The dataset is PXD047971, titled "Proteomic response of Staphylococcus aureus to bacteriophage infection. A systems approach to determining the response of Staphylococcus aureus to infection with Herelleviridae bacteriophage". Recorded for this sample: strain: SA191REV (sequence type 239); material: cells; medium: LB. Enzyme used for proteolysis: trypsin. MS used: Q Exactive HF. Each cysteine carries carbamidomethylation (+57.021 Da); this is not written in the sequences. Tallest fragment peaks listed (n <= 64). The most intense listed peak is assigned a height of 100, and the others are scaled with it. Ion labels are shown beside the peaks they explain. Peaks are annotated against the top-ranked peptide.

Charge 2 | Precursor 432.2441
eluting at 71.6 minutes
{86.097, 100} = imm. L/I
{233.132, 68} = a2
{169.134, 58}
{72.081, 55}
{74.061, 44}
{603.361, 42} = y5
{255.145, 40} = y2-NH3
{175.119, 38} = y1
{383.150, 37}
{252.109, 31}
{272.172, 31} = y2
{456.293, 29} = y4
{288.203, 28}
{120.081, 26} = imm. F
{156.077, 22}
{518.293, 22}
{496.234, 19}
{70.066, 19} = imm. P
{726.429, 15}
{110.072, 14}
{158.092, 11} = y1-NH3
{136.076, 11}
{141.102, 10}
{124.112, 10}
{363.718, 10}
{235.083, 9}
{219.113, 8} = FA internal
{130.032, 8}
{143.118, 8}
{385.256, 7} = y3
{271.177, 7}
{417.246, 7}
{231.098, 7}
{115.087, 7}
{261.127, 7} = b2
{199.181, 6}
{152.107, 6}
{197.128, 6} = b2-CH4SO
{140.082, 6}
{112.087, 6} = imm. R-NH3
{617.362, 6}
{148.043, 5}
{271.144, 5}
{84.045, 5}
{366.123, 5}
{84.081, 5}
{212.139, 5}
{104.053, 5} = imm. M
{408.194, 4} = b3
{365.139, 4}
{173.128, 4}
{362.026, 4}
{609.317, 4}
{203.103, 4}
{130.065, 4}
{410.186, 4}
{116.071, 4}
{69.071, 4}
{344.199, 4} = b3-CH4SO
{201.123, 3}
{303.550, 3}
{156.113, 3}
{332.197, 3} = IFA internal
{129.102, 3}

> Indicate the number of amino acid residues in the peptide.
7 residues.

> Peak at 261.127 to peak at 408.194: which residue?
The peaks are 147.067 apart, matching phenylalanine (F) with residue mass 147.068.

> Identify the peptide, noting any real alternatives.
#1 M(ox)IFAIPR	99%
Further peaks fit a co-eluting peptide: NHMLIAVTELR (3+, m/z 432.91): b2 252.109, y2 288.203, b3 383.150, y3 417.246, b4 496.234, y4 518.293, b5 609.317, y5 617.362